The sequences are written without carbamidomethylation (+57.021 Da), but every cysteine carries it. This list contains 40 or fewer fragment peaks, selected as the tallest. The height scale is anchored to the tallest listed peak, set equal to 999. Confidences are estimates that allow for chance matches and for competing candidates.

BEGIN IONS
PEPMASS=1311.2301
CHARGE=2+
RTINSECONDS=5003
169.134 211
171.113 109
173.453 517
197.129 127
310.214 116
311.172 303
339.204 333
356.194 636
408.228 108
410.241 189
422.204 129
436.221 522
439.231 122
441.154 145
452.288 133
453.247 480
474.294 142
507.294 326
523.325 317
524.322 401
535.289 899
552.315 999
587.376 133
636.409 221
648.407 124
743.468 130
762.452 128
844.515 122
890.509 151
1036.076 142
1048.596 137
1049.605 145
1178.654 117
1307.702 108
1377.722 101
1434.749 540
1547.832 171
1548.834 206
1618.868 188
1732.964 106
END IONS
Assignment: no reliable match

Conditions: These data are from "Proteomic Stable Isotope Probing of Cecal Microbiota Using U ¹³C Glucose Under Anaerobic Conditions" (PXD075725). Sample conditions: organism: mouse cecal microbiota; treatment: 100% U-13C glucose labelling; medium: deoxygenated M9 medium with 0.3 g/L sodium thioglycolate; setting: anaerobic incubation. Protease: trypsin. Fragmentation by HCD; spectra measured on Orbitrap Fusion Lumos.